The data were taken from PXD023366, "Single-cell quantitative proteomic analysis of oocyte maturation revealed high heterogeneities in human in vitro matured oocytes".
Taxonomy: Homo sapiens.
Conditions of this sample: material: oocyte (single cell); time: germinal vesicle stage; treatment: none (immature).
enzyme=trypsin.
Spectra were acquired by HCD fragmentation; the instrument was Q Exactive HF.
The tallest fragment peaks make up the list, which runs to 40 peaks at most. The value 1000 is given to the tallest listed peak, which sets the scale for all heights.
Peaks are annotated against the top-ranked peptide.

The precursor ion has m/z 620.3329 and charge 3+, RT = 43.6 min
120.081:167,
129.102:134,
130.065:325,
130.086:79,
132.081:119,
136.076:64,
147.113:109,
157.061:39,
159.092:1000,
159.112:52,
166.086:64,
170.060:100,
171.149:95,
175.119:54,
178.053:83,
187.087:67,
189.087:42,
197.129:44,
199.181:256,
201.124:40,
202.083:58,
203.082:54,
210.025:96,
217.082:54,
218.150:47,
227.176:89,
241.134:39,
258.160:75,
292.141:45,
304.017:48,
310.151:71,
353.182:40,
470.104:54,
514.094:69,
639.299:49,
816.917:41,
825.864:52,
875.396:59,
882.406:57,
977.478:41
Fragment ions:
  159.092 W immonium
  199.181 a2
  129.102 y1-H2O
  147.113 y1
  227.176 b2
  130.086 y1-NH3
  136.076 Y immonium
  217.082 int SE
  639.299 y11 2+
  218.150 y2
  189.087 int SE-CO
  977.478 y9
  201.124 y2-NH3
Peptide call: LIILEHYSQASEWAAK, 90%
Molecular formula: C86H131N21O25; Monoisotopic mass: 1857.9625 Da; Precursor mass error: +7.7 ppm; Explained intensity: 49%; Taxon: Homo sapiens